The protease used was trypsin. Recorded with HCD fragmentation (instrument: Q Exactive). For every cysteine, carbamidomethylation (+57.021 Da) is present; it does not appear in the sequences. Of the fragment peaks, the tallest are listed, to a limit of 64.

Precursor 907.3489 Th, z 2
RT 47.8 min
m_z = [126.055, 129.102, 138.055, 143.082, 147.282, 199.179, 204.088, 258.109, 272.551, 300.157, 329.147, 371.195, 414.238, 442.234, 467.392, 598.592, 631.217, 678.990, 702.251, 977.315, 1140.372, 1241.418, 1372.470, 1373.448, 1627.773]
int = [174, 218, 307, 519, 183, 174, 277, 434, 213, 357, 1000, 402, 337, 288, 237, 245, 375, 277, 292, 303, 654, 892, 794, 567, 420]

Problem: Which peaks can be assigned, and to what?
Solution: 143.082 b2 | 258.109 internal AAD | 300.157 internal ADL | 329.147 b4 | 371.195 internal AADL | 414.238 a5 | 442.234 b5 | 631.217 y5 | 702.251 y6 | 977.315 y8 | 1140.372 y9 | 1241.418 y10 | 1372.470 y11

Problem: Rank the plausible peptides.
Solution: AAADLMTYCDAHACED
Probability: 98%

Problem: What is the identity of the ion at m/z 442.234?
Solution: mz=442.234; ion=b5; description=the first 5 residues (AAADL), charge 1+

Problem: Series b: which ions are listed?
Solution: b2, b4 and b5.

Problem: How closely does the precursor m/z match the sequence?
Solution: The expected m/z is 907.3449, making the error +4.4 ppm.

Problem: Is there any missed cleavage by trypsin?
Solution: The peptide contains none.